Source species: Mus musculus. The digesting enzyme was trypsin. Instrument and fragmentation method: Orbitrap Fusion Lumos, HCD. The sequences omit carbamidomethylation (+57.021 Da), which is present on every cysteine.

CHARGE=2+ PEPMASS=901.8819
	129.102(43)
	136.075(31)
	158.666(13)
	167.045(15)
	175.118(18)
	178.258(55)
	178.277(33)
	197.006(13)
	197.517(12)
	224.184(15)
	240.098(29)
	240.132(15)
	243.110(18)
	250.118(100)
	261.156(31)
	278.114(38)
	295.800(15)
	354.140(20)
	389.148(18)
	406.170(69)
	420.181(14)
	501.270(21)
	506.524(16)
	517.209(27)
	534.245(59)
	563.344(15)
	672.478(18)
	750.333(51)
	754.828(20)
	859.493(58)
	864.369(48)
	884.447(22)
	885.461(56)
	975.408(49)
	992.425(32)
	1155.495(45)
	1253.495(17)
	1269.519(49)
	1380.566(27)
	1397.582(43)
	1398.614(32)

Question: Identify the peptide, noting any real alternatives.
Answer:
1) NYQQNYQNSESGEKN - very high

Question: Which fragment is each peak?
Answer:
| m/z | ion |
|---|---|
| 136.08 | imm(Y) |
| 243.11 | internal QN |
| 250.12 | a2 |
| 261.16 | y2 |
| 278.11 | b2 |
| 389.15 | b3-NH3 |
| 406.17 | b3 |
| 517.21 | b4-NH3 |
| 534.25 | y5 |
| 750.33 | y7 |
| 754.83 | y13-NH3²⁺ |
| 864.37 | y8 |
| 975.41 | y9-NH3 |
| 992.43 | y9 |
| 1155.50 | y10 |
| 1269.52 | b10 |
| 1380.57 | y12-NH3 |
| 1397.58 | y12 |

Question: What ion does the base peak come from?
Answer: The peak at m/z 250.118 comes from a2, that is, the first 2 residues (NY), charge 1+, minus CO.